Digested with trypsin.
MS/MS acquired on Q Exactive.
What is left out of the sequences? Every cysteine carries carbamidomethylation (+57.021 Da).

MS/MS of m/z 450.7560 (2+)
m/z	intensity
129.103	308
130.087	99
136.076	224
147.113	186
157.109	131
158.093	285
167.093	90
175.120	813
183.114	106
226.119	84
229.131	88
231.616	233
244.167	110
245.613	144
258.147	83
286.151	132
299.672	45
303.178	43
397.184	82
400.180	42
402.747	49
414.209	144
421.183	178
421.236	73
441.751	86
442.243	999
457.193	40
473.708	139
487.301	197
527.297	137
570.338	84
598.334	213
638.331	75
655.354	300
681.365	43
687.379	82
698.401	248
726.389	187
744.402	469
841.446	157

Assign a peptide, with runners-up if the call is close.
RGAEIAGAR
Certainty: secure

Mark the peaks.
y1-H2O at 157.109 | y1-NH3 at 158.093 | y1 at 175.120 | y2-NH3 at 229.131 | y3-NH3 at 286.151 | b6++ at 299.672 | y3 at 303.178 | b4-NH3 at 397.184 | b4 at 414.209 | p-H2O++ at 441.751 | p-NH3++ at 442.243 | y5 at 487.301 | b5 at 527.297 | a6 at 570.338 | b6 at 598.334 | b7-NH3 at 638.331 | b7 at 655.354 | y7 at 687.379 | a8 at 698.401 | b8 at 726.389 | y8 at 744.402

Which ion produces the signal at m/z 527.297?
The signal at m/z 527.297 corresponds to b5, namely the first 5 residues (RGAEI), charge 1+.

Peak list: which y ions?
y1, y3, y5, y7 and y8.